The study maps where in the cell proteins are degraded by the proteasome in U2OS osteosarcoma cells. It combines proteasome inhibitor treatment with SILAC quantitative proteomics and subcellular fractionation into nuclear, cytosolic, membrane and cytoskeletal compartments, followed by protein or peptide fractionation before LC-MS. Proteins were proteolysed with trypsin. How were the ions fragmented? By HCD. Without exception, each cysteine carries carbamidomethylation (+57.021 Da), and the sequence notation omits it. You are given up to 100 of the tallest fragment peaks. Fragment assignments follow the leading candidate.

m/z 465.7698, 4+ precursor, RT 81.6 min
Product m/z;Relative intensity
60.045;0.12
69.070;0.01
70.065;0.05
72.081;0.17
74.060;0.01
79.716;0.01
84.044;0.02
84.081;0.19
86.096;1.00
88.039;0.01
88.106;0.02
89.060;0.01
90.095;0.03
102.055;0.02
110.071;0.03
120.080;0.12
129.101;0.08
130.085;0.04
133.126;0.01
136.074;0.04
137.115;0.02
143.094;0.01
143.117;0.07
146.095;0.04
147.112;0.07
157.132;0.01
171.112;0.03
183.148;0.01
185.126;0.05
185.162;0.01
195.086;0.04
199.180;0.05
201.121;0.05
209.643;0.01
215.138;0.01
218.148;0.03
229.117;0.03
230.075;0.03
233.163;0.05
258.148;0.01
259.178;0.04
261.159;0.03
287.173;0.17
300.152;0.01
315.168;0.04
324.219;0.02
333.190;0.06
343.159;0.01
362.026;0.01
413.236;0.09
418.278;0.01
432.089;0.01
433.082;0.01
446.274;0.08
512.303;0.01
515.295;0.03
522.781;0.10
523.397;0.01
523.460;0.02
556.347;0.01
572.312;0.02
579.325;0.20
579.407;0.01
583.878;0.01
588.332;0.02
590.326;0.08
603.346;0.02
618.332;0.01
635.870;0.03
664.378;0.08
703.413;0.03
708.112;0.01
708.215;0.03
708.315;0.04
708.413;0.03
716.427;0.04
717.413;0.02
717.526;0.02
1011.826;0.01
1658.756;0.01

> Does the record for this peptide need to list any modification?
No.

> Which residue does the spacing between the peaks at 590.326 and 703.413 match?
For a gap of 113.087, the match is leucine or isoleucine (L/I), with residue mass 113.084.

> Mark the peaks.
[(147.112, "y1"), (74.060, "y1^2+"), (218.148, "y2"), (588.332, "y5"), (716.427, "y6"), (522.781, "y9^2+"), (579.325, "y10^2+"), (635.870, "y11^2+"), (664.378, "y12^2+"), (333.190, "b3"), (446.274, "b4"), (590.326, "b6"), (703.413, "b7"), (129.101, "y1-H2O"), (130.085, "y1-NH3"), (201.121, "y2-NH3"), (515.295, "b5-H2O"), (258.148, "b5-H2O^2+"), (572.312, "b6-H2O"), (418.278, "a4"), (143.117, "internal GL-CO"), (157.132, "internal LA-CO"), (171.112, "internal GL"), (185.126, "internal LA"), (229.117, "internal LD"), (230.075, "internal DN"), (233.163, "internal FL-CO"), (261.159, "internal FL"), (343.159, "internal LDN"), (60.045, "immonium S"), (72.081, "immonium V"), (84.044, "immonium E-H2O"), (84.081, "immonium K-NH3"), (86.096, "immonium L/I"), (88.039, "immonium D"), (102.055, "immonium E"), (120.080, "immonium F")]

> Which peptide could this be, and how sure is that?
KGFLSGLLDNVKQELAK (high, 99%)

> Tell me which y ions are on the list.
y1, y2, y5, y6, y9, y10, y11 and y12.

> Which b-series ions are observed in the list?
b3, b4, b6 and b7.

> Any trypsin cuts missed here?
Missed after K1 and K12; count 2.

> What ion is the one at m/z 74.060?
m/z 74.060: y1^2+, the last residue (K), charge 2+.